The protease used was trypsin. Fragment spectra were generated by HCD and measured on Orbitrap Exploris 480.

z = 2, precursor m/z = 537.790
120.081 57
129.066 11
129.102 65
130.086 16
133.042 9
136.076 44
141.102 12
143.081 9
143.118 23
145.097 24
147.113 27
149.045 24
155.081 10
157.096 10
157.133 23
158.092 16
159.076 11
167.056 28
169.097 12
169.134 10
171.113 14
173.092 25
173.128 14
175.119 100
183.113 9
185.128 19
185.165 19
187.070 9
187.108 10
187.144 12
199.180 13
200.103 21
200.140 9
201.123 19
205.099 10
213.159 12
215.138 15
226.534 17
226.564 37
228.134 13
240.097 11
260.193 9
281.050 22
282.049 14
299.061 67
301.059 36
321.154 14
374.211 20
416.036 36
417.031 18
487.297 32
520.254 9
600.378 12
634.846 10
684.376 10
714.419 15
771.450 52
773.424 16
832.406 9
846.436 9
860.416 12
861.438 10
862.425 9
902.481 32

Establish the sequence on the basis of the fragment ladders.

In neutral form, the 2+ precursor at m/z 537.790 has a mass of 1073.565 Da.

From the C-terminus, the y series, with water plus one proton (19.018) as its origin:
y1 175.119: +156.101 = R
y3 374.211: +199.092 = possibly A + Q (order not shown)
y4 487.297: +113.086 = L/I
y5 600.378: +113.081 = L/I
y6 714.419: +114.041 = N
y7 771.450: +57.031 = G
y8 902.481: +131.031 = M
The last y ion falls 172.09 short of MH+, which corresponds to possibly A + T (order not shown)

Result: [172.09]MGNLL[199.092]R, incomplete where a mass is shown. L is written for L/I.

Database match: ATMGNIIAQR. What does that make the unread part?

172.09 Da is AT, whose residues add up to 172.085.
199.092 Da is AQ, whose residues add up to 199.096.
Whole peptide: calculated 1073.565 Da, measured 1073.565.

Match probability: 0.99
Explained peaks:
145.097  a2
155.081  b2-H2O
158.092  y1-NH3
173.092  b2
175.119  y1
374.211  y3
487.297  y4
600.378  y5
714.419  y6
771.450  y7
902.481  y8